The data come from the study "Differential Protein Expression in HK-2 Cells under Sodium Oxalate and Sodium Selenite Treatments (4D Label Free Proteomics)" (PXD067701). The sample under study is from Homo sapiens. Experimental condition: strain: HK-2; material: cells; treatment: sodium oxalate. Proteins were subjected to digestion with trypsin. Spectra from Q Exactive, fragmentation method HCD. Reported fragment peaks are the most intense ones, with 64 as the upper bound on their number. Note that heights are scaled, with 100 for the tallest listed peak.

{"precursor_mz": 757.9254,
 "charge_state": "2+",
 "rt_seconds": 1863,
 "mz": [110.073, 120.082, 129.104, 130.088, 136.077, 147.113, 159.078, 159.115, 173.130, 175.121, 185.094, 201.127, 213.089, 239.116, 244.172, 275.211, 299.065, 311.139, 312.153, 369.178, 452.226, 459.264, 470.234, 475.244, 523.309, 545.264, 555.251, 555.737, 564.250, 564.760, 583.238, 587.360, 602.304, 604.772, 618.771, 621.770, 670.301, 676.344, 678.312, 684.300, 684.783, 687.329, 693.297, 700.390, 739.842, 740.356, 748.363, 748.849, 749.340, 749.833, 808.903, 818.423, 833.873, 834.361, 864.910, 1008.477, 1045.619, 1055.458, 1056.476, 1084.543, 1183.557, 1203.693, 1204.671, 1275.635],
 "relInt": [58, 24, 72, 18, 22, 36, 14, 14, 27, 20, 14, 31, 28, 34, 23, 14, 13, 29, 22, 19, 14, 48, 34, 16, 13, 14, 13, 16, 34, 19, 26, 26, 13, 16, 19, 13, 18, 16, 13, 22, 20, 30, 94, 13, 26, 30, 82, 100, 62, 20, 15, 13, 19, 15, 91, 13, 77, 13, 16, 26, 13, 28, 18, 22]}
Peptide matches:
1) DPVGTPTIFKPQSK - 99%
Elemental formula: C69H111N17O21
Theoretical neutral mass: 1513.8140 Da
Mass error: +14.6 ppm
Matched intensity: 28%
Backbone bonds with an ion: 8 of 13
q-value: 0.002
Source protein: Proliferation marker protein Ki-67 (MKI67, P46013)
Protein positions: 2227-2240
Measured neutral mass: 1513.836 Da
Assignments: 120.082: Imm-F | 129.104: y1-H2O | 130.088: y1-NH3 | 147.113: y1 | 185.094: a2 | 213.089: b2 | 312.153: b3 | 369.178: b4 | 452.226: b5-H2O | 459.264: y4 | 470.234: b5 | 523.309: y9++ | 587.360: y5 | 676.344: b13-NH3++ | 700.390: y13++ | 1045.619: y9 | 1203.693: y11